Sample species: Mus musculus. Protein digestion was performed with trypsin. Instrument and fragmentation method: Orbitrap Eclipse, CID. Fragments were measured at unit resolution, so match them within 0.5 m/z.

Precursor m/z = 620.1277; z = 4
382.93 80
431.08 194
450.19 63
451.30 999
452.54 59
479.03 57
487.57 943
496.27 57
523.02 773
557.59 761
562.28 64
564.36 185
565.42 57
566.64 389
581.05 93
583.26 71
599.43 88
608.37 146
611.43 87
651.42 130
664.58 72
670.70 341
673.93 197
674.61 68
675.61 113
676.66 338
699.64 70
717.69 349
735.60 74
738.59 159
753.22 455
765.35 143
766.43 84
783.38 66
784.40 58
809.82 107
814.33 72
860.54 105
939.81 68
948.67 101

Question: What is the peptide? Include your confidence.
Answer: [TMTpro]-ASVLGQLASLPGLDLSSLK[TMTpro] (prob. 0.99)

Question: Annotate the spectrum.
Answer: y1 = 451.30, y2 = 564.36, y3 = 651.42, y4 = 738.59, y10(2+) = 673.93, y11(2+) = 717.69, y12(2+) = 753.22, y13(2+) = 809.82, b3 = 562.28, b6 = 860.54, b8(2+) = 523.02, b9(2+) = 566.64, y9-H2O(2+) = 608.37, b9-H2O(2+) = 557.59, b17-H2O(2+) or y6-H2O = 948.67, y2 M+1 = 565.42

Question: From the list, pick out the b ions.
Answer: b3, b6, b8 and b9.

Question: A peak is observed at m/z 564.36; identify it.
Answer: The ion observed at m/z 564.36 is y2. It represents the last 2 residues (LK), charge 1+.

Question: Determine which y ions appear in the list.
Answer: y1, y2, y3, y4, y10, y11, y12 and y13.